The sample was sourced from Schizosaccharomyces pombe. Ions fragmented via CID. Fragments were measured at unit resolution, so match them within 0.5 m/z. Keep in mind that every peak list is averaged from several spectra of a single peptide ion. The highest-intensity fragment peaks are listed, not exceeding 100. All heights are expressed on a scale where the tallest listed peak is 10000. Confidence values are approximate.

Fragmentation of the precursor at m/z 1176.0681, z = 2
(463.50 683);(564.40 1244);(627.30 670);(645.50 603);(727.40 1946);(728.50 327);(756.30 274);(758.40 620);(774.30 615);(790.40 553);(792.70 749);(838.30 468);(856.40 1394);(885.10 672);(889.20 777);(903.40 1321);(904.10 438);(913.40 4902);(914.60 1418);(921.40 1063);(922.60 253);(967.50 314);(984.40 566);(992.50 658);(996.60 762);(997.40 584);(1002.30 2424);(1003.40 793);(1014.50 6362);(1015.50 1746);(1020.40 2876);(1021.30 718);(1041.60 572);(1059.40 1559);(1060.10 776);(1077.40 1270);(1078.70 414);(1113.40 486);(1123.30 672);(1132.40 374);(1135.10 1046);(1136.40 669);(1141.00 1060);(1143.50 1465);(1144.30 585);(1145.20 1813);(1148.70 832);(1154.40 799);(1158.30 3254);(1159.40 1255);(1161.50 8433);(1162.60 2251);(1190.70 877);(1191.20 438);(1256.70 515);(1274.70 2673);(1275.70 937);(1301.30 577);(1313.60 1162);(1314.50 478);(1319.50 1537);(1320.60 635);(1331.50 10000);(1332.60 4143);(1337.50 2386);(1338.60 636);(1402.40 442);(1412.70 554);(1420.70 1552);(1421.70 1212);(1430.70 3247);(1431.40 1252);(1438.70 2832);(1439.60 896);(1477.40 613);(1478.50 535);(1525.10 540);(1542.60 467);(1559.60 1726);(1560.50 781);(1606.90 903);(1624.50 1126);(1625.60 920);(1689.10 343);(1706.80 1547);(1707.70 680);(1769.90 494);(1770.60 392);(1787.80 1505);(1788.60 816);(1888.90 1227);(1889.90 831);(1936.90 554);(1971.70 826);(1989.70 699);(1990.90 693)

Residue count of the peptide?
22 amino acid residues.

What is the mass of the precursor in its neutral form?
In daltons, 2350.122, from (m/z − 1.00728) × 2.

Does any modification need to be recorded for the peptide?
No, there is none to report.

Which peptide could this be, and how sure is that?
TAELTEFEVGLFTGEYTTGASK
Confidence in the match: very high, 99%

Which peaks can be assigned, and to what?
1331.50 (y13), 1161.50 (y11), 1014.50 (y10), 913.40 (y9), 1332.60 (y13 M+1), 1430.70 (y14), 1020.40 (b9), 1438.70 (b13), 1274.70 (y12), 1337.50 (b12), 1162.60 (y11 M+1), 727.40 (y7), 1015.50 (y10 M+1), 1559.60 (y15), 1059.40 (b10-H2O), 1420.70 (b13-H2O), 1706.80 (y16), 1787.80 (b16), 1143.50 (y11-H2O), 914.60 (y9 M+1), 856.40 (y8), 903.40 (b8-H2O), 1077.40 (b10), 564.40 (y6), 1888.90 (b17), 1421.70 (b13-H2O M+1), 1313.60 (y13-H2O), 921.40 (b8), 1275.70 (y12 M+1), 1439.60 (b13 M+1), 1190.70 (b11), 1889.90 (b17 M+1), 1560.50 (y15 M+1), 1021.30 (b9 M+1), 1707.70 (y16 M+1), 627.30 (b6-H2O), 992.50 (a9), 1338.60 (b12 M+1), 774.30 (b7-H2O), 1144.30 (y11-H2O M+1), 1412.70 (y14-H2O), 1936.90 (y18), 1256.70 (y12-H2O), 1769.90 (b16-H2O), 838.30 (y8-H2O), 728.50 (y7 M+1), 922.60 (b8 M+1)

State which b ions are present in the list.
b8, b9, b10, b11, b12, b13, b16 and b17.

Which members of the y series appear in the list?
y6, y7, y8, y9, y10, y11, y12, y13, y14, y15, y16 and y18.

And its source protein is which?
Amidophosphoribosyltransferase (ade4, P41390), residues 465 to 486.